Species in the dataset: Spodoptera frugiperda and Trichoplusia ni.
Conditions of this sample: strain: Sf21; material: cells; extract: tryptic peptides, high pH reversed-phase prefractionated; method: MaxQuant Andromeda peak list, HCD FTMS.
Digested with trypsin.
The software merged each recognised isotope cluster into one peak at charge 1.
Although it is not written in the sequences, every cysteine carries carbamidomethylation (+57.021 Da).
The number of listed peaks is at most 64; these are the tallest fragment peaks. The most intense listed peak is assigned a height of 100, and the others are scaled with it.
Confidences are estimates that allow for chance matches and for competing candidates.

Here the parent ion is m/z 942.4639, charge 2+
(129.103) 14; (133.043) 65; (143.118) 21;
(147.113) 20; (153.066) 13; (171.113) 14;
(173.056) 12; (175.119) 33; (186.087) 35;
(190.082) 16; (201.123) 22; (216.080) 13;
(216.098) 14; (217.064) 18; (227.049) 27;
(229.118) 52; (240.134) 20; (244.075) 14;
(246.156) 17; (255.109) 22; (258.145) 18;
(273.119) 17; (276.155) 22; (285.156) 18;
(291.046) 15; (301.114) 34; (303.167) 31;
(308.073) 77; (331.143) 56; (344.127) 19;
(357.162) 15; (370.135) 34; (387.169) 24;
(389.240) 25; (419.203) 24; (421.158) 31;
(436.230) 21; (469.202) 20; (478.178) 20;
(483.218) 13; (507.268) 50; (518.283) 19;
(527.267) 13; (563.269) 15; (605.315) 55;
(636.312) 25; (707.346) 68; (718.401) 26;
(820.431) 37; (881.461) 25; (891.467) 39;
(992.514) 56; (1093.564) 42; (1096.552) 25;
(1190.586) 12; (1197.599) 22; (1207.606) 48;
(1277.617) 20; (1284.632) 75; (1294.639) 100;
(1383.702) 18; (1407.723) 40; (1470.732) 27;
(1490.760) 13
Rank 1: IDGQSVSTSQYLSELEK
Match probability: 99%
Theoretical neutral mass: 1882.9160 Da; Error: -1.5 ppm; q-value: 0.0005; Protein: Structural maintenance of chromosomes protein (LOC118268960, A0A2H1WK95); Position in protein: 108-124
Explained peaks: 129.103 y1-18, 147.113 y1, 201.123 a2, 229.118 b2, 255.109 int. GQS-18, 258.145 a3, 273.119 int. GQS, 276.155 y2, 301.114 int. DGQ, 389.240 y3, 483.218 b5-18, 518.283 y4, 605.315 y5, 718.401 y6, 881.461 y7, 1096.552 y9, 1197.599 y10, 1284.632 y11, 1383.702 y12, 1470.732 y13